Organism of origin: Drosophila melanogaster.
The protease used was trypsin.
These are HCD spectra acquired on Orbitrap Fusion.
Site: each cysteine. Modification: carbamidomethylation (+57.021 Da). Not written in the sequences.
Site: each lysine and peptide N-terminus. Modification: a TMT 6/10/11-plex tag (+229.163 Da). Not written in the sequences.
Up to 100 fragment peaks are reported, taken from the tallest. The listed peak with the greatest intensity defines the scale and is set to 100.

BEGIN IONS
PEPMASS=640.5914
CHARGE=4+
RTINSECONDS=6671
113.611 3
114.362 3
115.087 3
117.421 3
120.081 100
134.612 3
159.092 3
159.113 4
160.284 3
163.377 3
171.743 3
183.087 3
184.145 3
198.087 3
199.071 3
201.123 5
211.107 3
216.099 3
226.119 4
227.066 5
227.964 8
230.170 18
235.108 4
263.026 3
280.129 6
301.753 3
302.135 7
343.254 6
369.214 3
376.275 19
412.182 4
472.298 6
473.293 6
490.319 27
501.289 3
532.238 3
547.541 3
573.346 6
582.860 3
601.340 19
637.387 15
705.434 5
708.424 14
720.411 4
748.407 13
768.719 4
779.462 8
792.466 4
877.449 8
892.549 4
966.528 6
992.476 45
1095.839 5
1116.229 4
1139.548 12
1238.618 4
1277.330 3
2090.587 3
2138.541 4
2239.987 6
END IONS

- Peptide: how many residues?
  A total of 18 residues.

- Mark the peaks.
  376.275 -> y1, 490.319 -> y2, 637.387 -> y3, 708.424 -> y4, 779.462 -> y5, 892.549 -> y6, 343.254 -> b1, 472.298 -> b2, 601.340 -> b3, 748.407 -> b4, 877.449 -> b5, 992.476 -> b6, 1139.548 -> b7, 1238.618 -> b8, 473.293 -> y2-NH3, 573.346 -> a3, 720.411 -> a4, 198.087 -> int QS-H2O, 216.099 -> int QS, 302.135 -> int SVD, 120.081 -> immonium F, 230.170 -> whole tag

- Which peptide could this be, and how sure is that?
  IEEFEDFVQSVDIAAFNK
Assignment confidence: firm, 99%
Next best: nothing close

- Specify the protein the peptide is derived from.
  Probable elongation factor 1-beta (eEF1beta, O96827), residues 204 to 221.

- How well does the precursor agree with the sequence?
  +2.1 ppm, based on a calculated m/z of 640.5900.

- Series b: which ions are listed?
  b1, b2, b3, b4, b5, b6, b7 and b8.